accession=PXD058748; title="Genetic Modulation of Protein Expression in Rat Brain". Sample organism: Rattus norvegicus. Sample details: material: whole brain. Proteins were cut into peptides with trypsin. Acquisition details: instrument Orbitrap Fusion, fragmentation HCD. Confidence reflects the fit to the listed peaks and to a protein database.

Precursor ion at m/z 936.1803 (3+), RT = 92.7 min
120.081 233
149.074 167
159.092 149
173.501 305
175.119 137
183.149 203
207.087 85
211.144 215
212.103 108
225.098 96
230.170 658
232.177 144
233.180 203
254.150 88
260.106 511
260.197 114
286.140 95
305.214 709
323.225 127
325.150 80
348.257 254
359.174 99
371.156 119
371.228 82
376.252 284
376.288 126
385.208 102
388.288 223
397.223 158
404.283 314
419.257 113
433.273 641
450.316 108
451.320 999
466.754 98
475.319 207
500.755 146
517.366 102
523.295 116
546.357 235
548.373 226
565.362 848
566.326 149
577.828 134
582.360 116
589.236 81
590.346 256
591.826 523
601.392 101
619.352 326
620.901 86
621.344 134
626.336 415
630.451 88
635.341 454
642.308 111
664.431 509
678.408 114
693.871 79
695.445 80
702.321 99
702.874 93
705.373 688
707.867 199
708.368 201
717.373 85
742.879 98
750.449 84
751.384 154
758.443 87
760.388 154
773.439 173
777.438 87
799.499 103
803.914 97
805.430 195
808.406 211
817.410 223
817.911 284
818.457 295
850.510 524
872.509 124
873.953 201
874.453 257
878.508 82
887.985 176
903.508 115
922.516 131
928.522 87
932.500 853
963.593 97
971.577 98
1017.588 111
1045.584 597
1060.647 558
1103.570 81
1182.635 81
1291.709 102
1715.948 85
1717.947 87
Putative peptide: (tmtpro)-AVDDLNLHSYSNLPIWVNK(tmtpro)
Assignment confidence: 99%
Chemical formula: C116[13C]14H202N28[15N]4O36 | Calculated mass: 2805.5311 Da | Mass error: -4.3 ppm | Matched intensity: 55% | Cleavages seen: 17 of 18 | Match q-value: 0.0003 | Observed mass: 2805.519 Da | Residues whose order the peaks leave open: Y10-S11
Fragment annotation: 451.320 (y1) | 565.362 (y2) | 664.431 (y3) | 850.510 (y4) | 963.593 (y5) | 1060.647 (y6) | 376.252 (b1) | 475.319 (b2) | 590.346 (b3) | 705.373 (b4) | 818.457 (b5) | 932.500 (b6) | 1045.584 (b7) | 1182.635 (b8) | 591.826 (b8(2+)) | 635.341 (b9(2+)) | 760.388 (b11(2+)) | 817.410 (b12(2+)) | 873.953 (b13(2+)) | 626.336 (b9-H2O(2+)) | 707.867 (b10-H2O(2+)) | 751.384 (b11-H2O(2+)) | 808.406 (b12-H2O(2+)) | 348.257 (a1) | 1017.588 (a7) | 183.149 (internal-LP-CO) | 207.087 (internal-HS-H2O) | 211.144 (internal-LP) | 225.098 (internal-HS) | 397.223 (internal-PIW) | 159.092 (immonium W) | 305.214 (whole tag) | 708.368 (b10-H2O(2+) isotope) | 817.911 (b12(2+) isotope) | 874.453 (b13(2+) isotope)